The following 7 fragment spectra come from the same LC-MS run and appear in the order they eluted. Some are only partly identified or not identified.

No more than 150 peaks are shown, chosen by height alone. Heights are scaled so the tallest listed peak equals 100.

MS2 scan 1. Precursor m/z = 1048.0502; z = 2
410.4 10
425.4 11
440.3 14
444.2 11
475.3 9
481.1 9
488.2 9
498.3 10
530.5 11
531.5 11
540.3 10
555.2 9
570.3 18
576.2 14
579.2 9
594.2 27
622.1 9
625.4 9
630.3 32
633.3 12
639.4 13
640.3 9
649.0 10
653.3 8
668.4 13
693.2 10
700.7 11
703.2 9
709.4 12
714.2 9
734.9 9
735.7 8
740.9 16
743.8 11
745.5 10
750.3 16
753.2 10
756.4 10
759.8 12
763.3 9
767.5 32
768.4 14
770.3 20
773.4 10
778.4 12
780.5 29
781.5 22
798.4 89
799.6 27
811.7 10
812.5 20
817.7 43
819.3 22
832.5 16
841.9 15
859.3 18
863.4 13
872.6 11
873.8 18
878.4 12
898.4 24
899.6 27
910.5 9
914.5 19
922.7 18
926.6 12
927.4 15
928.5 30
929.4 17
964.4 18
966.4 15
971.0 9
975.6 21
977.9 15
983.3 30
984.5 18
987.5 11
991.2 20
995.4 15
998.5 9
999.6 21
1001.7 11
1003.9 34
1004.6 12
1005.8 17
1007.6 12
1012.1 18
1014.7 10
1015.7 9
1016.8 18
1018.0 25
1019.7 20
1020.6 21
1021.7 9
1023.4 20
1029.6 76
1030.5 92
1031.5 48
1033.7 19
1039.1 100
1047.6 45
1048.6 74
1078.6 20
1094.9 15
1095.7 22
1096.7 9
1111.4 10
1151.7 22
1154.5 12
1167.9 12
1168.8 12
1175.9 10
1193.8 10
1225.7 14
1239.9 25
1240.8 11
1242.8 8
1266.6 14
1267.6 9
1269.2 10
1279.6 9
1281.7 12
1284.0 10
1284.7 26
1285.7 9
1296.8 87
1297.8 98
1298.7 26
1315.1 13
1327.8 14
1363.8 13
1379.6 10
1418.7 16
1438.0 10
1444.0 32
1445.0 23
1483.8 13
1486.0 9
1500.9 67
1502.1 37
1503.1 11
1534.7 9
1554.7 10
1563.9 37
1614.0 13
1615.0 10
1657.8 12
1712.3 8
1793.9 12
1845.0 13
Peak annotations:
y5 630.3
y6 767.5
y7 898.4
y8 999.6
y11 1296.8
y12 1444.0
y13 1500.9
y14 1614.0
y16++ 922.7
b4 481.1
b5 594.2
b7 798.4
b10 1095.7
b12 1327.8
b14 1563.9
b6-H2O 633.3
b7-H2O 780.5
y6 isotope 768.4
b7 isotope 799.6
b10 isotope 1096.7
y12 isotope 1445.0
y13 isotope 1502.1
y14 isotope 1615.0
First choice: LHTELGFPTVTMHVNNRK with an M+1 precursor - 99%

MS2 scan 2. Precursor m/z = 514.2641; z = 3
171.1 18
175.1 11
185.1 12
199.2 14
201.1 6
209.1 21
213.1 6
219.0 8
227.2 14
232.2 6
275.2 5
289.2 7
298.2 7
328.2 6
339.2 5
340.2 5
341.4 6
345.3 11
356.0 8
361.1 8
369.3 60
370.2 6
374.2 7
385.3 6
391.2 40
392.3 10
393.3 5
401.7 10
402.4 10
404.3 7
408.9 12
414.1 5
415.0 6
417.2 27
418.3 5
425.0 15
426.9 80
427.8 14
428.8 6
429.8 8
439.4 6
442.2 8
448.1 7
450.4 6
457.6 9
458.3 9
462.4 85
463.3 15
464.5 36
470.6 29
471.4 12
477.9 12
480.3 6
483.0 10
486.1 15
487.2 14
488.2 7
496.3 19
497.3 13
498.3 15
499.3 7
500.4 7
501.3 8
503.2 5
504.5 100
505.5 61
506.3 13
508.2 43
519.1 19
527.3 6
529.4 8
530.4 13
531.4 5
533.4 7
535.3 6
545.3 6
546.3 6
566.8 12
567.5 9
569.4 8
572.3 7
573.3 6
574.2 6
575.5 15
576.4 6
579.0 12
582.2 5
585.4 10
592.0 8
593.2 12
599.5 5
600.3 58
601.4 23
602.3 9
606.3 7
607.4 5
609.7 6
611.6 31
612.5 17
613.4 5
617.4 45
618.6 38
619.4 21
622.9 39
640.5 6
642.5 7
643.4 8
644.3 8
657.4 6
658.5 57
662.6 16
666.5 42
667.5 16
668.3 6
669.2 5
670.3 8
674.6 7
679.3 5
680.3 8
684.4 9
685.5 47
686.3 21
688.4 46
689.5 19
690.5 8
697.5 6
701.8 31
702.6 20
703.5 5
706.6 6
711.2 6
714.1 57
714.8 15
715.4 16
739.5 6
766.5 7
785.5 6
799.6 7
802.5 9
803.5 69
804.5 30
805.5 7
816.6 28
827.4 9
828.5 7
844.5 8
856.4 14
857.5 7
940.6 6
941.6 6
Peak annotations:
y1 175.1
y3 391.2
y4 504.5
y5 617.4
y6 688.4
y7 803.5
y7++ 402.4
y11++ 666.5
y12++ 701.8
b2 209.1
b5 600.3
b6++ 369.3
b7++ 426.9
b8++ 462.4
b10++ 575.5
a3 328.2
prec-H2O+++ 508.2
y3 isotope 392.3
b5 isotope 601.4
y6 isotope 689.5
y7 isotope 804.5
First choice: HAFMIHDALLSER with an M+1 precursor - 99%

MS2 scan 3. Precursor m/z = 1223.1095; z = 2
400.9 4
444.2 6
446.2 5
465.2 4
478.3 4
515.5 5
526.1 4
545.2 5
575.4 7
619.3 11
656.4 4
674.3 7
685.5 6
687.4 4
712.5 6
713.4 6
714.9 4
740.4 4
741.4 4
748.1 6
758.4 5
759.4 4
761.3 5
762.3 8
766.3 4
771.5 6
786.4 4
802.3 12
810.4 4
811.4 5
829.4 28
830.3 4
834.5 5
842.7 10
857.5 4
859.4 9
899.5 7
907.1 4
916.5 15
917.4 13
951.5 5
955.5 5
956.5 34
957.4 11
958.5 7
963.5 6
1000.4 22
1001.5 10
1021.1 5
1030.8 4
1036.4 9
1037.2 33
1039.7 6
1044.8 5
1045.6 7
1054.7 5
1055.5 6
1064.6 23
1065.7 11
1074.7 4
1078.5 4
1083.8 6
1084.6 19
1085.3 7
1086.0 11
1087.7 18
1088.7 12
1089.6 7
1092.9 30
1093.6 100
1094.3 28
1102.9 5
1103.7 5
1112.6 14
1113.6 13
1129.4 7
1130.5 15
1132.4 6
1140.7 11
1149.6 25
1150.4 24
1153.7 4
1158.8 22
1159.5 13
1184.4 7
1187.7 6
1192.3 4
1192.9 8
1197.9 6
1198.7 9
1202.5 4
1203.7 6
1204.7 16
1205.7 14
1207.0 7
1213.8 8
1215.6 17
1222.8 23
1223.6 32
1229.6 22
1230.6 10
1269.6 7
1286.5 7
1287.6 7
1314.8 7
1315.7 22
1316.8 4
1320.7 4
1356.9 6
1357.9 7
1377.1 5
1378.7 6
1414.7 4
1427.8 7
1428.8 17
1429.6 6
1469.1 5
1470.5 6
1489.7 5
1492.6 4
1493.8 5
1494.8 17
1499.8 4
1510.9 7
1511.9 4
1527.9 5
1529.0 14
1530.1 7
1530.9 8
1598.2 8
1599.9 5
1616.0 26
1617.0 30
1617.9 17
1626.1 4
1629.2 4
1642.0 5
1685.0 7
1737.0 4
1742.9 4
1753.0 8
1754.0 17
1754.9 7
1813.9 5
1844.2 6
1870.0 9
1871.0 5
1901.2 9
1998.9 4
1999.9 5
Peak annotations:
y5 575.4
y7 761.3
y12 1215.6
y13 1314.8
y14 1427.8
y15 1529.0
y16 1616.0
y17 1753.0
b5 444.2
b6 545.2
b8 829.4
b9 916.5
b11 1130.5
b12 1229.6
b15 1414.7
b16 1527.9
b17++ 842.7
b19 1870.0
b20 1998.9
y6-NH3 687.4
y10-NH3 1084.6
y11-H2O 1140.7
y12-NH3 1198.7
y15-H2O 1510.9
b7-H2O 674.3
b8-H2O 811.4
b11-H2O 1112.6
a16 1499.8
b23++ or y22-H2O++ 1149.6
y22++ or y11 1158.8
prec-H2O++ 1213.8
b8 isotope 830.3
b11-H2O isotope 1113.6
b12 isotope 1230.6
y15 isotope 1530.1
y16 isotope 1617.0
b19 isotope 1871.0
b20 isotope 1999.9
First choice: AGEDATFHSTLVGGALRGEEADIK with an M+1 precursor - 99%

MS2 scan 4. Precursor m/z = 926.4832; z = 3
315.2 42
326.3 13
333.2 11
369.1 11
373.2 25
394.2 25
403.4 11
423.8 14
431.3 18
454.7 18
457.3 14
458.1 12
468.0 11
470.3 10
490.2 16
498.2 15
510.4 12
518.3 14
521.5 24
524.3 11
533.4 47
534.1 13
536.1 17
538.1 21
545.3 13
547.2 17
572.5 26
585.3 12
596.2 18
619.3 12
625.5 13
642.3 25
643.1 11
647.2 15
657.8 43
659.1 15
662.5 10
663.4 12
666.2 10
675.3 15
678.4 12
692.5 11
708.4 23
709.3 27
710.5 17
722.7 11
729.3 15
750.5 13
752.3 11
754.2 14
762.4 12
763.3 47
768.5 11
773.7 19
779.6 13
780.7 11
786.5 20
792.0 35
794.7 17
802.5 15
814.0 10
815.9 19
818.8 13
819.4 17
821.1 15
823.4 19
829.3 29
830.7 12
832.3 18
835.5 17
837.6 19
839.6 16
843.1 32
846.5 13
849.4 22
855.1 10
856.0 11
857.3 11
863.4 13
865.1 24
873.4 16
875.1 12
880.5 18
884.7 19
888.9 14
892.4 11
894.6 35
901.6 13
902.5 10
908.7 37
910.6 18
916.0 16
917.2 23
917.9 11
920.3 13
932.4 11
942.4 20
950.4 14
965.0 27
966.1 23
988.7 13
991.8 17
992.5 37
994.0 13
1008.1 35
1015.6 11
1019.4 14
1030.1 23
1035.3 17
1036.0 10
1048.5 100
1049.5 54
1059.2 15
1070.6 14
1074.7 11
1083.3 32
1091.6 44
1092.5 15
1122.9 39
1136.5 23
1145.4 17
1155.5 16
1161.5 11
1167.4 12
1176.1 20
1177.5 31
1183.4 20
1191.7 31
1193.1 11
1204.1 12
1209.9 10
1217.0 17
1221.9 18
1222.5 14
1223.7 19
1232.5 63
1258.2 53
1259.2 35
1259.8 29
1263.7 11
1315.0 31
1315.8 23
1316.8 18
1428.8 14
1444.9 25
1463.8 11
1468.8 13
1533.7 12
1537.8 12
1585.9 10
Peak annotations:
y3 315.2
y5 533.4
y8 762.4
y9 849.4
y12 1048.5
y13 1177.5
y14++ 657.8
y18++ 843.1
y22++ 1035.3
y23++ 1091.6
b6 708.4
b8 894.6
b11 1191.7
b16++ 865.1
b20++ 1008.1
b23++ 1122.9
y12 isotope 1049.5
First choice: LKSEHLADVVVASIHEGAASGGDFAPAK with an M+1 precursor - 99%

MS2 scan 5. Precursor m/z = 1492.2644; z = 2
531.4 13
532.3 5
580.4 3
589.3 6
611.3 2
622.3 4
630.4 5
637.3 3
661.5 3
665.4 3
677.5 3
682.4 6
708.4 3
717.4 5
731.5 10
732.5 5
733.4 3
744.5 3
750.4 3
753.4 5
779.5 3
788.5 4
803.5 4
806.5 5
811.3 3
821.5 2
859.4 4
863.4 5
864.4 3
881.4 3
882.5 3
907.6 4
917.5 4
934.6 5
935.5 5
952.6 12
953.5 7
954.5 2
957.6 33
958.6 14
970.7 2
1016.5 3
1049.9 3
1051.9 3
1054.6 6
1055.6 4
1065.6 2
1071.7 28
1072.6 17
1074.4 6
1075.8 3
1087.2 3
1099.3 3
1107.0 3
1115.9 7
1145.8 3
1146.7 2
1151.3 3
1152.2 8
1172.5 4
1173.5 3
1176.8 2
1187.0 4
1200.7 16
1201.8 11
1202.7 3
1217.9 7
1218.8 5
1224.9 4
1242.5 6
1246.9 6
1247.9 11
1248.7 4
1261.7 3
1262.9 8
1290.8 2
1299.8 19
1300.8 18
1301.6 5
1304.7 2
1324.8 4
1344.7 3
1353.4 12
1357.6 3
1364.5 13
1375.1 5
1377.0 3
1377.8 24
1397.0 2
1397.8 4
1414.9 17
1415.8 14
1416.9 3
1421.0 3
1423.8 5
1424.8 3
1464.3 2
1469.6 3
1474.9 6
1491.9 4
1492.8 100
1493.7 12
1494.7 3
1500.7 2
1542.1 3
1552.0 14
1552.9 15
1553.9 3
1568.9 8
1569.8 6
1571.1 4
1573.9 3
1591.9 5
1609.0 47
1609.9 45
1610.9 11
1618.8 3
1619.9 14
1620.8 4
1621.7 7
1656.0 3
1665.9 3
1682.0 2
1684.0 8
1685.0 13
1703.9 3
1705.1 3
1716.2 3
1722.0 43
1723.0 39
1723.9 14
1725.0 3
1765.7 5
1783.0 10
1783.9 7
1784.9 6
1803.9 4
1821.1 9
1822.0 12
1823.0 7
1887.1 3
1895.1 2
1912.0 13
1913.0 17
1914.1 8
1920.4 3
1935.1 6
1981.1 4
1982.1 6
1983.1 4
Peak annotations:
y5 531.4
y6 630.4
y7 731.5
y9 957.6
y10 1072.6
y12 1300.8
y13 1415.8
y15 1609.9
y17 1822.0
y18 1935.1
y26++ 1324.8
y27++ 1353.4
b5 611.3
b6 682.4
b7 753.4
b9 881.4
b10 952.6
b13 1261.7
b16 1568.9
b17 1684.0
b18 1783.0
b19 1912.0
b25++ 1262.9
y10-H2O 1054.6
y15-H2O 1591.9
b6-NH3 665.4
b9-H2O 863.4
b10-H2O 934.6
b12-NH3 1145.8
b17-H2O 1665.9
y5 isotope 532.3
y7 isotope 732.5
b10 isotope 953.5
y9 isotope 958.6
b12-NH3 isotope 1146.7
y12 isotope 1301.6
y13 isotope 1416.9
b16 isotope 1569.8
y15 isotope 1610.9
b18 isotope 1783.9
y17 isotope 1823.0
b19 isotope 1913.0
First choice: MFGFQAAGAAPLVLGHDVEN[+0.9840]PETVATAIR - 55%; alternatively MFGFQAAGAAPLVLGHDVENPETVATAIR with an M+1 precursor - 35%
The extra dalton could be deamidation or an isotope peak.

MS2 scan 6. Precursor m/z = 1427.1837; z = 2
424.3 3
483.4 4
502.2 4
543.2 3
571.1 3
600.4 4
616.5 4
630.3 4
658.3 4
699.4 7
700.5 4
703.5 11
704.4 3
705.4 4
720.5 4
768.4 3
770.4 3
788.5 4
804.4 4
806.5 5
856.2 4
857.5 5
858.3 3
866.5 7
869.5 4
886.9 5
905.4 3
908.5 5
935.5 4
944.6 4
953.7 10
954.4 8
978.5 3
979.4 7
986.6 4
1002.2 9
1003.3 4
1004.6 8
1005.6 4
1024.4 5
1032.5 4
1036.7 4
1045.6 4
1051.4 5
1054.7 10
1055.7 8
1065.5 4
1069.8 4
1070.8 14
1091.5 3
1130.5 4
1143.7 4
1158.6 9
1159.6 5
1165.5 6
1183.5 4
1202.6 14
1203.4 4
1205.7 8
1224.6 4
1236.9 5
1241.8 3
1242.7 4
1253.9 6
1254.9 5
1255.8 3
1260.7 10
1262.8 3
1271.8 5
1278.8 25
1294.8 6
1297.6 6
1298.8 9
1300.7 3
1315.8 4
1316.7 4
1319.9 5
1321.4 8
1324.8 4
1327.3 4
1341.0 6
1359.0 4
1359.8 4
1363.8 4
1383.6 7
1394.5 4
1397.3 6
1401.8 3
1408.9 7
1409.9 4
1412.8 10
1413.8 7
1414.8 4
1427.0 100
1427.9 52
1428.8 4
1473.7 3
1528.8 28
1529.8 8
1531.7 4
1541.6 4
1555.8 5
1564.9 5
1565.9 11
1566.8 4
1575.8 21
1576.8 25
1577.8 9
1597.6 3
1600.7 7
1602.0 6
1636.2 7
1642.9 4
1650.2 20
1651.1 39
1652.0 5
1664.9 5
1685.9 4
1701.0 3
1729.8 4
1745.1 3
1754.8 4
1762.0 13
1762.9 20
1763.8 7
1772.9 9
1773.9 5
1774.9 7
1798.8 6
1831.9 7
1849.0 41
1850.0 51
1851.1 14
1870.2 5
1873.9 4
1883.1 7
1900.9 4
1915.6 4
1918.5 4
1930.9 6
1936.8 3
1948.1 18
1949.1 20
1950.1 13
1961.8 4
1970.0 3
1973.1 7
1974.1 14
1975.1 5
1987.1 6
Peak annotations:
y5 616.5
y6 703.5
y7 866.5
y8 953.7
y9 1054.7
y11 1297.6
y12 1412.8
y13 1575.8
y14 1762.0
y15 1849.0
y16 1948.1
y22++ 1262.8
b8 806.5
b9 905.4
b10 1004.6
b14 1555.8
b16 1798.8
b18 1987.1
y9-H2O 1036.7
y15-NH3 1831.9
b5-H2O 483.4
b6-H2O 630.3
b8-H2O 788.5
b10-H2O 986.6
b12-NH3 1260.7
b18-NH3 1970.0
y6 isotope 704.4
b10 isotope 1005.6
y9 isotope 1055.7
y12 isotope 1413.8
y13 isotope 1576.8
y15 isotope 1850.0
y16 isotope 1949.1
First choice: SIQGDFASVVSWYDNETSYSSQLLR with an M+1 precursor - 90%; alternatively SIQGDFASVVSWYDN[+0.9840]ETSYSSQLLR - 5%
The extra dalton could be deamidation or an isotope peak.

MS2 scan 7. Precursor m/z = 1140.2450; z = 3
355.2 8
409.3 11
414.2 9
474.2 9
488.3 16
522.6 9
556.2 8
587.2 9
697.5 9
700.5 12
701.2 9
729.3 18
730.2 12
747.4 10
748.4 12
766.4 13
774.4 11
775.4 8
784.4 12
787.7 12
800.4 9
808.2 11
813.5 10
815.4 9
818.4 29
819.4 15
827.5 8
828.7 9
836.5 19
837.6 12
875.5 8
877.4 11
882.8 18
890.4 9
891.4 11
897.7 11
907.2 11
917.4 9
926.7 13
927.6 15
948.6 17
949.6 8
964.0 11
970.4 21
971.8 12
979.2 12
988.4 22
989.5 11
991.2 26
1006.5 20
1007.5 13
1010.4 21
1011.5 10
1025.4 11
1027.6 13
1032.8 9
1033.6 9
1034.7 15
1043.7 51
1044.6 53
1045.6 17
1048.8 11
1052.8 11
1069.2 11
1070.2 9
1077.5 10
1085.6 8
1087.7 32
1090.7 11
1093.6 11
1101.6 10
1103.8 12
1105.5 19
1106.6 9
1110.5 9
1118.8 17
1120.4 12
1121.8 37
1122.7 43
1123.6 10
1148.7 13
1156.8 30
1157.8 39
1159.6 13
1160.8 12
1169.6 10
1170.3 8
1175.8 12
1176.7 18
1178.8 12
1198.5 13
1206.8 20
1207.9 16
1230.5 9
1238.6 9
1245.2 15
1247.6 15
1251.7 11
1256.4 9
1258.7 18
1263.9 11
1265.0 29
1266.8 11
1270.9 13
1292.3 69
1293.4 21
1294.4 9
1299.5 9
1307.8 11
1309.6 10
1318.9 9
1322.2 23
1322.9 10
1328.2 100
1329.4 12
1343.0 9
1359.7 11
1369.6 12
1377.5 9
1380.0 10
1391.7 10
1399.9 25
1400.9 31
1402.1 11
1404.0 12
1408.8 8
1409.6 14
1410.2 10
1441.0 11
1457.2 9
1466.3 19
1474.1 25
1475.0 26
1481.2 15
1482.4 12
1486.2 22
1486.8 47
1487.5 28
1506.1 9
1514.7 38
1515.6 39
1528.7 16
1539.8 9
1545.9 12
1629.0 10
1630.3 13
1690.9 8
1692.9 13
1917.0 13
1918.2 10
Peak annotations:
y3 409.3
y9 1043.7
y10 1156.8
y11 1343.0
y12 1399.9
y17++ 979.2
y20++ 1121.8
y22++ 1206.8
y26++ 1408.8
y28++ 1486.2
b9 836.5
b11 1006.5
b12 1105.5
b13 1176.7
b8-H2O 747.4
b9-H2O 818.4
b10-H2O 875.5
b12-H2O 1087.7
b23-H2O++ 1122.7
y13 or y29++ 1514.7
b9-H2O isotope 819.4
b9 isotope 837.6
b11 isotope 1007.5
b12 isotope 1106.6
First choice: GFDAGPGYAGLVAGDIDLITDGWLPLTHADYVK with an M+1 precursor - 90%

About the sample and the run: Species of origin: Cutibacterium granulosum DSM 20700. Protein cleavage by trypsin. Instrument: Orbitrap Fusion Lumos; fragmentation: CID. Fragment m/z values are accurate only to about 0.5.